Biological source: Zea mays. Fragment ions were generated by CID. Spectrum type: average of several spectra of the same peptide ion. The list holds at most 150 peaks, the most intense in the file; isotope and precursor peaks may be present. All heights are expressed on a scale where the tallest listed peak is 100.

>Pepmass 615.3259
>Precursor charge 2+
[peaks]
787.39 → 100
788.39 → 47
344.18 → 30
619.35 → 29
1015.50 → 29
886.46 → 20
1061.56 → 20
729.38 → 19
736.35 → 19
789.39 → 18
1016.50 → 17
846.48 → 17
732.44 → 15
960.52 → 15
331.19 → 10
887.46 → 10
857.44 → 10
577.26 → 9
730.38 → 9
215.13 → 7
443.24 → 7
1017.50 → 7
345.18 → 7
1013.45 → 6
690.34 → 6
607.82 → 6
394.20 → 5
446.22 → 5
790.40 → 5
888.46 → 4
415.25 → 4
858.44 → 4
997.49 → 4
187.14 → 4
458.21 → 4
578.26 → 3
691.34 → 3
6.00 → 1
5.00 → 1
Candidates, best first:
* TLEVPIMDPSK [99%]
PTMs: none | Formula: C54H92N12O18S | Bond coverage: 7 of 10 | Stretches of unproven order: T1-L2, P9-K11
Peak annotations: 787.39 = y7; 788.39 = y7+i; 344.18 = b3; 1015.50 = y9; 886.46 = y8; 789.39 = y7+2i; 1016.50 = y9+i; 331.19 = y3; 887.46 = y8+i; 577.26 = y5; 215.13 = b2; 443.24 = b4; 1017.50 = y9+2i; 345.18 = b3+i; 690.34 = y6; 394.20 = y7²⁺; 446.22 = y4; 790.40 = y7+3i; 888.46 = y8+2i; 415.25 = a4; 997.49 = y9-H2O; 187.14 = a2; 578.26 = y5+i; 691.34 = y6+i